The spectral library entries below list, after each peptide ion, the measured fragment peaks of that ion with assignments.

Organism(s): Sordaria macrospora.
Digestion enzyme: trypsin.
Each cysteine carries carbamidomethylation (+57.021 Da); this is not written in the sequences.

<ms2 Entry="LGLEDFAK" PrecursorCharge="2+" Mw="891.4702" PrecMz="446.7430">
<mzs>70.066 72.081 74.024 84.045 86.097 87.056 88.040 116.034 120.081 133.061 136.076 143.118 147.113 157.133 171.112 185.128 185.165 187.071 201.087 204.098 213.159 249.160 277.154 284.197 293.114 314.170 364.150 388.187 406.197 413.238 449.236 459.224 463.221 477.233 548.277 576.297 609.288 695.376 722.373 779.389</mzs>
<intensities>3 18 4 2 79 18 4 2 5 100 15 4 3 4 4 7 19 14 7 17 13 5 7 9 3 7 17 4 6 7 2 3 3 11 4 8 4 8 3 9</intensities>
<label>"" "" "" "immonium E-18" "immonium L/I" "" "immonium D" "" "immonium F" "" "" "a2" "y1" "" "b2" "" "" "" "" "" "" "" "" "b3" "" "" "" "" "" "b4" "" "" "y4-17" "" "" "" "y5" "" "y6" "y7"</label>
</ms2>
Probability: 99%

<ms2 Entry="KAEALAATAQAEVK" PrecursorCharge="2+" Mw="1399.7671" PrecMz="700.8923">
<mzs>101.108 129.102 130.086 147.113 155.117 173.092 183.113 185.128 200.139 201.087 246.180 272.125 311.171 329.182 357.214 400.221 446.262 485.306 513.302 543.313 584.340 645.354 655.380 691.882 746.406 756.409 817.441 827.451 888.476 955.519 956.490 957.509 1001.561 1026.548 1044.551 1072.602 1155.599 1201.638 1254.657 1272.673</mzs>
<intensities>9 97 12 26 10 9 9 11 19 13 33 8 12 14 12 17 13 16 28 9 19 15 14 9 31 10 52 16 100 10 10 31 43 9 9 29 29 33 10 35</intensities>
<label>"a1" "y1-18" "y1-17" "y1" "" "internal-AT" "b2-17" "internal-AL" "b2" "internal-AE" "y2" "internal-AEA" "b3-18" "b3" "y3-18" "b4" "y4" "a5" "b5" "" "b6" "y6" "b7" "precursor-18(2+)" "y7" "" "y8" "b9" "y9" "b10" "" "" "y10" "b11" "" "y11" "b12" "y12" "b13" "y13"</label>
</ms2>
Probability: 99%

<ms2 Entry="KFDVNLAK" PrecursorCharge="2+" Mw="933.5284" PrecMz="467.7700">
<mzs>84.081 86.096 101.107 120.081 129.102 130.086 147.112 200.139 214.118 218.149 228.133 231.149 258.159 259.144 263.102 276.169 329.144 331.232 374.169 391.194 428.245 442.229 445.280 459.256 476.214 513.262 544.345 587.281 589.295 604.303 659.370 660.327 672.366 689.395 700.361 717.394 771.389 788.422 806.438 816.419</mzs>
<intensities>100 19 5 4 78 16 29 5 3 16 3 9 3 2 1 3 11 7 2 4 1 6 6 24 6 2 15 17 4 9 29 2 1 2 6 10 2 5 40 4</intensities>
<label>"immonium K-17" "immonium L/I" "a1" "immonium F" "y1-18" "y1-17" "y1" "y2-18" "internal-VN" "y2" "internal-NL" "" "b2-18" "b2-17" "internal-FD" "b2" "internal-DVN" "y3" "b3-17" "b3" "y4-17" "internal-DVNL" "y4" "precursor-17(2+)" "internal-FDVN" "" "y5" "b5-17" "" "b5" "y6" "" "" "a6" "b6-17" "b6" "b7-17" "b7" "y7" ""</label>
</ms2>
Probability: 99%

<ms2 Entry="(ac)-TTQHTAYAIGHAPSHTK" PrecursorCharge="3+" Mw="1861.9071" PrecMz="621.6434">
<mzs>129.097 130.086 136.075 147.112 167.093 195.088 227.103 239.114 244.093 248.161 268.129 337.151 355.160 385.219 500.310 510.230 551.294 569.305 589.846 609.970 611.282 612.796 613.328 615.969 640.341 648.316 664.304 682.312 737.369 746.379 777.396 834.419 845.378 871.522 872.513 916.414 1029.487 1086.522 1087.512 1242.670</mzs>
<intensities>22 6 8 9 6 7 5 6 8 12 6 6 5 6 9 10 10 48 36 5 8 9 8 9 29 7 10 20 5 11 13 24 23 100 8 32 6 13 11 97</intensities>
<label>"" "y1-17" "immonium Y" "y1" "internal-GH-28" "internal-GH" "b2-18" "internal-HT" "" "y2" "" "" "b3-18" "y3" "" "b4" "y5-18" "y5" "" "" "b5" "" "" "precursor-17(3+)" "y6" "" "b6-18" "b6" "y14-17(2+)" "" "y7" "y8" "b7" "" "" "b8" "b9" "b10" "" ""</label>
</ms2>
Probability: 99%

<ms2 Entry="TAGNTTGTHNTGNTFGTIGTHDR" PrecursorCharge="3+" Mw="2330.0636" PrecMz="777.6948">
<mzs>173.092 175.119 200.103 230.113 273.119 290.146 301.839 344.154 410.172 427.202 511.223 528.251 567.265 585.274 698.358 766.320 768.884 769.366 783.343 799.402 838.417 839.403 856.427 885.381 944.429 994.961 1003.494 1056.445 1071.492 1071.980 1080.492 1104.530 1197.578 1227.516 1275.601 1284.632 1355.649 1376.674 1377.637 1491.668</mzs>
<intensities>25 19 3 3 4 3 3 6 3 4 4 4 3 66 30 3 5 9 3 16 6 5 100 4 11 3 42 3 7 3 15 16 15 4 13 3 4 5 10 10</intensities>
<label>"b2" "y1" "" "b3" "y2-17" "y2" "" "b4" "y3-17" "y3" "y4-17" "y4" "y5-18" "y5" "y6" "" "" "" "" "y7" "y8-18" "y8-17" "y8" "" "b20-17(2+)" "" "y9" "" "y21-17(2+)" "" "" "y10" "" "b13" "y12" "" "" "y13" "" ""</label>
</ms2>
Probability: 99%